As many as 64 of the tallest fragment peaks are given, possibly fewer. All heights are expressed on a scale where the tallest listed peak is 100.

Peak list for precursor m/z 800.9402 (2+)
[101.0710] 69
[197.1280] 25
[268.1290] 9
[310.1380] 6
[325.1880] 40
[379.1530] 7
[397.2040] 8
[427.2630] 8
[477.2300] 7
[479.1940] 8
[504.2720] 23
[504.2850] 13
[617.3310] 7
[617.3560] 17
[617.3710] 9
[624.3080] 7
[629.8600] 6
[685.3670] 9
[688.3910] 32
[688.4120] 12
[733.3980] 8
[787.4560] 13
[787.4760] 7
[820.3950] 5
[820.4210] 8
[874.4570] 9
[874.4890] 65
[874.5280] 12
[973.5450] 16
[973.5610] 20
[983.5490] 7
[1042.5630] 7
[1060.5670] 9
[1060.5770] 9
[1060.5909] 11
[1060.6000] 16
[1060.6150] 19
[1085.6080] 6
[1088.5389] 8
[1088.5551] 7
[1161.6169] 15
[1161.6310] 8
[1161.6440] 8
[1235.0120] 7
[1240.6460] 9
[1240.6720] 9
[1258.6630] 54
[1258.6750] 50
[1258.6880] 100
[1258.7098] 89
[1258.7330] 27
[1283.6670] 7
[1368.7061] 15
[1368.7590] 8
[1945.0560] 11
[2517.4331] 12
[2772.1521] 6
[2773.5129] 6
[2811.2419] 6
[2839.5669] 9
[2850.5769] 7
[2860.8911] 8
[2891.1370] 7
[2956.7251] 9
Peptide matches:
1. LTQPTSVSVALGQTAK (very strong, 99%)
Formula: C69H121N19O24 | Precursor error: -10.8 ppm | Share of listed intensity explained: 42% | Stretches of unproven order: L1-Q3, G12-K16
Identified fragments:
101.0710  imm. Q
197.1280  b2-H2O
325.1880  b3-H2O
504.2720  y5
617.3560  y6
629.8600  y13++
685.3670  y14-NH3++
688.3910  y7
787.4760  y8
874.4890  y9
973.5610  y10
1060.6000  y11
1161.6440  y12
1240.6720  y13-H2O
1258.7098  y13
1368.7590  y14-H2O

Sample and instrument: Proteolysis: trypsin. Measured on TripleTOF 6600.